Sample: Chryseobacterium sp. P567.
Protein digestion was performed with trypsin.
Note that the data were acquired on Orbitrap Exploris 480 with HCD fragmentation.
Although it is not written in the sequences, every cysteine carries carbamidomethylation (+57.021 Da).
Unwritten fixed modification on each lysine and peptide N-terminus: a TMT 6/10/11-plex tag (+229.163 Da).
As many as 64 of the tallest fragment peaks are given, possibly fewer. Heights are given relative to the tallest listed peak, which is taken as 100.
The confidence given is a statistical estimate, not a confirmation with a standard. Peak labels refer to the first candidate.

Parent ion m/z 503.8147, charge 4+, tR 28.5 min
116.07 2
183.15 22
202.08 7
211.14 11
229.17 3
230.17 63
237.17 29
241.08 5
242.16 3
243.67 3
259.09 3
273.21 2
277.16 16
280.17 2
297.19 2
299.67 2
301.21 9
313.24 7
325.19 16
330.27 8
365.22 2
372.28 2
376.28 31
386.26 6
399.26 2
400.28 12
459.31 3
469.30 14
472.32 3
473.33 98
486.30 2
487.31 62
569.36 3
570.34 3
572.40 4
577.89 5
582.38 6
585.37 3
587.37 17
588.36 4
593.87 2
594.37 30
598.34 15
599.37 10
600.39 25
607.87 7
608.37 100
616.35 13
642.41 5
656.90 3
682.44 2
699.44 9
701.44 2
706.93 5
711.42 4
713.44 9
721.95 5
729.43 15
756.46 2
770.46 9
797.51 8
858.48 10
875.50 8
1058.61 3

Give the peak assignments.
* 376.28 = y1
* 473.33 = y2
* 237.17 = y2++
* 587.37 = y3
* 797.51 = y5
* 399.26 = y5++
* 577.89 = y6++
* 642.41 = y7++
* 706.93 = y8++
* 301.21 = b1
* 400.28 = b2
* 487.31 = b3
* 600.39 = b4
* 729.43 = b5
* 858.48 = b6
* 608.37 = b7++
* 656.90 = b8++
* 713.44 = b9++
* 770.46 = b10++
* 569.36 = y3-H2O
* 570.34 = y3-NH3
* 682.44 = y4-H2O
* 469.30 = b3-H2O
* 582.38 = b4-H2O
* 711.42 = b5-H2O
* 599.37 = b7-H2O++
* 273.21 = a1
* 372.28 = a2
* 459.31 = a3
* 572.40 = a4
* 701.44 = a5
* 183.15 = int(PL-CO)
* 211.14 = int(PL)
* 241.08 = int(EE-H2O)
* 259.09 = int(EE)
* 325.19 = int(PLN)
* 598.34 = int(EEK-H2O)
* 616.35 = int(EEK)
* 230.17 = intact tag

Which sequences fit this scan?
AVSIEEKPLNPK [almost certain]

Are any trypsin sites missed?
No missed sites.

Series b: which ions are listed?
b1, b2, b3, b4, b5, b6, b7, b8, b9 and b10.